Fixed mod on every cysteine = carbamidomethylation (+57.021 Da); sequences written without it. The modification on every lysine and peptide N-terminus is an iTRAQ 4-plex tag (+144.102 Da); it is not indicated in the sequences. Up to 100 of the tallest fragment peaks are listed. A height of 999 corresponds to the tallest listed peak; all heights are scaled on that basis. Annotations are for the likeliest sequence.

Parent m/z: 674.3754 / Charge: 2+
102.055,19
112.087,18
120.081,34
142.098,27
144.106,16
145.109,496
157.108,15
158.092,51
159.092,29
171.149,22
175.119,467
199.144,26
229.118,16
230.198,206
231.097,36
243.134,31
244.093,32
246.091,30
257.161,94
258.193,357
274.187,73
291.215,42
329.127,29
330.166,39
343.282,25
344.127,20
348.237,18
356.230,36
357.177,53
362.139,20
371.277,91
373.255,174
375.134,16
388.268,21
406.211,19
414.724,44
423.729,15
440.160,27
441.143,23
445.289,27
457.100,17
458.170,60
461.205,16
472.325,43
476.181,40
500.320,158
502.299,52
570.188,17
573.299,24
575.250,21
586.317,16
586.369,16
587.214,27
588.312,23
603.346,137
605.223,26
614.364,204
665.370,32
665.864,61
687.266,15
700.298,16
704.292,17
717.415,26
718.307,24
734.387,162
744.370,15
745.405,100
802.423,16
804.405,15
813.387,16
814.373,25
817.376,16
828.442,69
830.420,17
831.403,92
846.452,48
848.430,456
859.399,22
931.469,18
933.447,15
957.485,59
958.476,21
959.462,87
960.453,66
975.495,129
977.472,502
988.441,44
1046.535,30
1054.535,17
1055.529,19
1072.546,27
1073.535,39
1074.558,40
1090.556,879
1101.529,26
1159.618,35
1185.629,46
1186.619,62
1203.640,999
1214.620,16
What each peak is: 102.055 is E immonium, 112.087 is R-NH3 immonium, 145.109 is intact tag, 157.108 is y1-H2O, 158.092 is y1-NH3, 171.149 is int. VV-CO, 175.119 is y1, 199.144 is int. VV, 229.118 is int. EV, 230.198 is a1, 231.097 is int. TE, 243.134 is int. LE, 244.093 is int. EN, 246.091 is int. NM, 257.161 is y2-NH3, 258.193 is b1, 274.187 is y2, 330.166 is int. TEV, 343.282 is a2, 344.127 is int. MTE-H2O, 356.230 is y3-NH3, 357.177 is int. LEN, 362.139 is int. MTE, 371.277 is b2, 373.255 is y3, 375.134 is int. ENM, 461.205 is int. MTEV, 472.325 is a3, 476.181 is int. ENMT, 500.320 is b3, 502.299 is y4, 586.317 is y5-NH3, 586.369 is a4, 603.346 is y5, 614.364 is b4, 665.370 is precursor-H2O++, 665.864 is precursor-NH3++, 734.387 is y6, 745.405 is b5, 828.442 is b6-H2O, 830.420 is y7-H2O, 831.403 is y7-NH3, 846.452 is b6, 848.430 is y7, 957.485 is b7-H2O, 958.476 is b7-NH3, 959.462 is y8-H2O, 960.453 is y8-NH3, 975.495 is b7, 977.472 is y8, 1072.546 is y9-H2O, 1073.535 is y9-NH3, 1074.558 is b8, 1090.556 is y9
Candidates:
#1 LLENMTEVVR | 99%
Mass error: +0.9 ppm
Backbone bonds with an ion: 9 of 9
Neutral mass: 1346.736 Da

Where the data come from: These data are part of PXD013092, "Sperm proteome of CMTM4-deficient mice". The biological source of the sample is Mus musculus. Sample conditions: material: sperm; itraq mix: Cmtm4 knockout and wild type. Peptides were generated by digestion with trypsin. Data were collected on Q Exactive.